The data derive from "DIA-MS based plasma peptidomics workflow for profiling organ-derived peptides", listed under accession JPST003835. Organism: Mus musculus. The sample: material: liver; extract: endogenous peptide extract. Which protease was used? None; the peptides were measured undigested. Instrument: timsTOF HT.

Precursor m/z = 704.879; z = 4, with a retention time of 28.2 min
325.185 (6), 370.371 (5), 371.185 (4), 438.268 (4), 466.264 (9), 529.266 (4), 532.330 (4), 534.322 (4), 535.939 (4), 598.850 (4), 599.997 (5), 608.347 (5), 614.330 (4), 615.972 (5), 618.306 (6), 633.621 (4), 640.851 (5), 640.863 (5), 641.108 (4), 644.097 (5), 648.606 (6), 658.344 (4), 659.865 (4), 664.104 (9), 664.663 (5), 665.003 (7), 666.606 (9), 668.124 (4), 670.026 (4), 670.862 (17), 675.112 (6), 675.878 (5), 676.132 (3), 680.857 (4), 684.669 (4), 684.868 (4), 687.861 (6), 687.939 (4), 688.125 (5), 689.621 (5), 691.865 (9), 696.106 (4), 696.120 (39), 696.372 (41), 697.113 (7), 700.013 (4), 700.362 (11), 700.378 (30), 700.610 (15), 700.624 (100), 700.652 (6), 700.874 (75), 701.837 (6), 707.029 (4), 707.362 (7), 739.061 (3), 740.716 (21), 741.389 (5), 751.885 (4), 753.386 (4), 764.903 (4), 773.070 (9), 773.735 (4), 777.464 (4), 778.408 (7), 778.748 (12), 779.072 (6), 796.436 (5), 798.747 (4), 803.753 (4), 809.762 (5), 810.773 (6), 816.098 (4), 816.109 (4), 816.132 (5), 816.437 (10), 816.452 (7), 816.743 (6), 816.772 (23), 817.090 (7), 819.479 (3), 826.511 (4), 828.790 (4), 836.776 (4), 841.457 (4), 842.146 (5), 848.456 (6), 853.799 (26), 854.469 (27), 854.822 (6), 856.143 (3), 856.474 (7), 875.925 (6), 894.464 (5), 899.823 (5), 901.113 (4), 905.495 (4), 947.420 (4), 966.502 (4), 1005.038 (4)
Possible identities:
1. EQIILTKQLEAEREKMLEKGSQNT, moderate, 75%
Labelled peaks: 371.185 is b3, 466.264 is b4-H2O, 534.322 is b9++, 598.850 is b10++, 700.378 is p-H2O++++, 700.624 is p-NH3++++, 700.874 is p-NH3++++ isotope, 707.029 is y18+++, 707.362 is y18+++ isotope, 740.716 is y19+++, 778.408 is y20+++, 778.748 is y20+++ isotope, 816.098 is y21+++, 816.437 is y21+++ isotope, 816.772 is y21+++ 2nd isotope, 826.511 is b7, 841.457 is b14++, 853.799 is y22+++, 899.823 is b23+++, 905.495 is b15++